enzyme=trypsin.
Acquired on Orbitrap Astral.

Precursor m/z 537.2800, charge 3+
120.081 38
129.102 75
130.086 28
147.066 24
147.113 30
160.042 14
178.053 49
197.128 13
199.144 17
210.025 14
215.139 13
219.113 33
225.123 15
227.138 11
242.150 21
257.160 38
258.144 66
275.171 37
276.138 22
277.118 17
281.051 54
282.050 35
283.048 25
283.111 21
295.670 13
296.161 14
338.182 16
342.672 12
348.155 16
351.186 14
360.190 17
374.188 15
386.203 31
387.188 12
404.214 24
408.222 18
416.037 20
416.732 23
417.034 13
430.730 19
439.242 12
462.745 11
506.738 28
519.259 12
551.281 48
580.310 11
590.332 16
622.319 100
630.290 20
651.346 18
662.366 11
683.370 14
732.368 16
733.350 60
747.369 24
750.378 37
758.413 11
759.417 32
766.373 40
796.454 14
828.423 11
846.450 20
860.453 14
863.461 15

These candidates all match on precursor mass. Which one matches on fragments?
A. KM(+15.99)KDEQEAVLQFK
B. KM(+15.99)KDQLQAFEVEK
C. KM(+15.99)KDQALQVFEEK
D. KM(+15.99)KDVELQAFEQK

Answer: D (KM(+15.99)KDVELQAFEQK). b and y ions with a match: 4 for A, 5 for B, 5 for C and 14 for D.

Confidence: 0.99
Fragment ions:
- y5, 622.319
- y1-H2O, 129.102
- y2-NH3, 258.144
- y6-NH3, 733.350
- y4, 551.281
- F immonium, 120.081
- y2-H2O, 257.160
- y2, 275.171
- y6, 750.378
- AF internal, 219.113
- y3-H2O, 386.203
- y1, 147.113
- y1-NH3, 130.086
- b6, 747.369
- y3, 404.214
- b2, 276.138
- LQ internal, 242.150
- b7²⁺, 430.730
- FE internal, 277.118
- AFE internal, 348.155
- b12²⁺, 732.368
- y7, 863.461
- b6²⁺, 374.188
- b6-CH4SO, 683.370
- b7, 860.453
- b7-CH4SO, 796.454
- b4, 519.259
- y3-NH3, 387.188